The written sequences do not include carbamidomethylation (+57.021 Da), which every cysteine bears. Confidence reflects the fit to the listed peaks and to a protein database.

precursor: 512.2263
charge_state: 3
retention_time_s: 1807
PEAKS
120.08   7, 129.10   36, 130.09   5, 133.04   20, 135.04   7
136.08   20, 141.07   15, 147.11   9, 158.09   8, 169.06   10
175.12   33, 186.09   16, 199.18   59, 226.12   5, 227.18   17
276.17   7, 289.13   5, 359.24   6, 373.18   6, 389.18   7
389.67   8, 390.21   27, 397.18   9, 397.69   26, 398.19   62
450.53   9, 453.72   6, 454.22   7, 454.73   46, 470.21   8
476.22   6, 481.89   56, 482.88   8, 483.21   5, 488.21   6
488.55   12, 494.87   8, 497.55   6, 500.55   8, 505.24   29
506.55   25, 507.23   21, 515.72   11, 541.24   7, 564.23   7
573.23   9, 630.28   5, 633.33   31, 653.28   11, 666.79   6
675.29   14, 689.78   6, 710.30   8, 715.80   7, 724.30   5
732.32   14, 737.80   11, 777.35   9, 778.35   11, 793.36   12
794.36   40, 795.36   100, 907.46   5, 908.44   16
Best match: ANYELLCKDNTR and a calcium ion in place of two protons (+37.947 Da), position not fixed by the fragments - 90%
Precursor neutral mass: 1533.657 Da
Fragment matches: y1 +R at 175.12 | y2 +T at 276.17 | y3 +N at 390.21 | y4 +D at 505.24 | y5 +K at 633.33 | y6 +C at 793.36 | y6(2+) at 397.18 | y7(2+) +L at 453.72 | y10(2+) +YE[+37.9469]L at 675.29 | y10(3+) at 450.53 | y11(2+) +N at 732.32 | y11(3+) at 488.55 | b2 +AN at 186.09 | b8(2+) at 515.72 | b9(2+) +D at 573.23 | y3-NH3 at 373.18 | y4-NH3 at 488.21 | y10-NH3(2+) at 666.79 | b2-NH3 at 169.06 | b6-H2O at 724.30 | b9-H2O(2+) at 564.23 | a2 at 158.09 | precursor-NH3(3+) at 506.55 | immonium C(cam) at 133.04 | immonium Y at 136.08

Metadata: Species sampled: Dicentrarchus labrax. Experimental condition: material: blood serum. The proteins underwent trypsin digestion. Instrument | Orbitrap Exploris 480.